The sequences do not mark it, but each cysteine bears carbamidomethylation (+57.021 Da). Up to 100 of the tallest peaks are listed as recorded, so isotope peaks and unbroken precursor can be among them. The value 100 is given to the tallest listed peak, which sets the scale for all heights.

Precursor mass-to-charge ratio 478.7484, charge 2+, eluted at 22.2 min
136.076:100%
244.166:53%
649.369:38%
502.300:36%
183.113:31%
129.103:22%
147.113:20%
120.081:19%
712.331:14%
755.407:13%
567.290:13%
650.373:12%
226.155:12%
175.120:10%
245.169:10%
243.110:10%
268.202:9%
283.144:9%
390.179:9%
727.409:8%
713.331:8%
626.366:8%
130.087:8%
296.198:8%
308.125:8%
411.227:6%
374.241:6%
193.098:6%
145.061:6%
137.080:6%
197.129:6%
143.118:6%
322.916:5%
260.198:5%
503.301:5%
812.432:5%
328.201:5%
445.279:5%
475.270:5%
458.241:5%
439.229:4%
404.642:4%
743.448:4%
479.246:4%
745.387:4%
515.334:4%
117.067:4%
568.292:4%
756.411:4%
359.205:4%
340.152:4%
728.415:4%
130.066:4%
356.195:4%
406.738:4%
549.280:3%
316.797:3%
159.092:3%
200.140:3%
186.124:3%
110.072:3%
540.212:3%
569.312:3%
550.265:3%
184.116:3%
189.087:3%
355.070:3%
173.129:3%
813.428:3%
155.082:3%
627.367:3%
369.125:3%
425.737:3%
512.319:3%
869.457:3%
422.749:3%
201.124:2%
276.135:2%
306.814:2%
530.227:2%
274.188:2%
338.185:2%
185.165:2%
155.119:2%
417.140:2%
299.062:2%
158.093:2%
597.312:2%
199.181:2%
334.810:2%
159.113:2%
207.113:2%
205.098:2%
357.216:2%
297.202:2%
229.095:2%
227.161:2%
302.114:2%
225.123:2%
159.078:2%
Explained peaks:
  147.113 y1
  260.198 y2
  374.241 y3
  445.279 y4
  502.300 y5
  649.369 y6
  812.432 y7
  869.457 y8
  145.061 b2
  308.125 b3
  129.103 y1-H2O
  130.087 y1-NH3
  357.216 y3-NH3
  117.067 a2
  243.110 internal GAN
  276.135 internal FGA
  356.195 internal GANI
  390.179 internal FGAN
  120.081 imm. F
  136.076 imm. Y
  137.080 imm. Y iso1
  503.301 y5 iso1
  650.373 y6 iso1
  813.428 y7 iso1
Interpretation: SGYFGANIK
Reliability: 0.99
Theoretical neutral mass: 955.4763 Da
Mass error: +6.2 ppm
Matched intensity: 45%
Cleavages seen: 8 of 8
Precursor neutral mass: 955.482 Da
Order not shown by the fragments: none

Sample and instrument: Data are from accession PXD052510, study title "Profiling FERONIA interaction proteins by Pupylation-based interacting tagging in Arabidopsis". Origin (species): Arabidopsis thaliana. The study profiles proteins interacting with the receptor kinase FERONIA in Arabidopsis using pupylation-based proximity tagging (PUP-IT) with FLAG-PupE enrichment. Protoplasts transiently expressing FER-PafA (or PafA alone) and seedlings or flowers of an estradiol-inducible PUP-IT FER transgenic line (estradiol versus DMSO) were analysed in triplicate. Sample details: strain: Col-0; extract: anti-FLAG immunoprecipitation of pupylated proteins. Peptides were produced with trypsin as the protease. Instrument and fragmentation method: Orbitrap Fusion Lumos, HCD.